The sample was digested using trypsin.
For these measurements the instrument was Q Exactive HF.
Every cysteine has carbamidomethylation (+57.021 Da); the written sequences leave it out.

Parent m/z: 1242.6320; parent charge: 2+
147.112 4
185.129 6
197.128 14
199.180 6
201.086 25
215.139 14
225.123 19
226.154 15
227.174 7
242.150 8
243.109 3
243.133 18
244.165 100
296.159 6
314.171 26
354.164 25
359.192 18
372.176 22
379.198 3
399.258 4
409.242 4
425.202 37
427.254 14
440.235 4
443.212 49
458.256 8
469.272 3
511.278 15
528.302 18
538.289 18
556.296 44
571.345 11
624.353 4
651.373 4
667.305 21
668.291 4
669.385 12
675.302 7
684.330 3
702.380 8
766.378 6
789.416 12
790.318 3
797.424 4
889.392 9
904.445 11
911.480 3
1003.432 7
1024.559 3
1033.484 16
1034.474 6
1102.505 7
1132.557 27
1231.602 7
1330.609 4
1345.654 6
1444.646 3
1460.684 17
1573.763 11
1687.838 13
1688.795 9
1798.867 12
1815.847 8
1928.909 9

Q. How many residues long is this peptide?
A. It has 22 residues.

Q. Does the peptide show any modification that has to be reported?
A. No, there is none to report.

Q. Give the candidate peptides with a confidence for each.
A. ELEALIQNLDNVVEDSMLVDPK
ID confidence: confident

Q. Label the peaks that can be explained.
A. 244.165 is y2 | 443.212 is b4 | 556.296 is b5 | 425.202 is b4-H2O | 1132.557 is y10 | 314.171 is int. LEA | 354.164 is b3-H2O | 201.086 is int. EA | 372.176 is b3 | 225.123 is b2-H2O | 538.289 is b5-H2O | 528.302 is a5 | 359.192 is y3 | 243.133 is b2 | 1460.684 is y13 | 1033.484 is y9 | 226.154 is y2-H2O | 215.139 is a2 | 427.254 is int. LEAL | 1687.838 is y15 | 789.416 is y7 | 669.385 is b6 | 1798.867 is y16-NH3 | 571.345 is y5 | 904.445 is y8 | 1573.763 is y14 | 242.150 is int. IQ | 702.380 is y6 | 458.256 is y4 | 1815.847 is y16 | 1231.602 is y11 | 227.174 is int. LI | 296.159 is int. LEA-H2O | 1345.654 is y12 | 199.180 is int. LI-CO | 185.129 is int. AL | 147.112 is y1 | 651.373 is b6-H2O | 1024.559 is b9 | 911.480 is b8 | 243.109 is int. QN

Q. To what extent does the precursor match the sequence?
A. Since the calculated m/z is 1242.6305, the error works out to +1.2 ppm.

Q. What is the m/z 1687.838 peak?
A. The ion observed at m/z 1687.838 is y15. It represents the last 15 residues (NLDNVVEDSMLVDPK), charge 1+.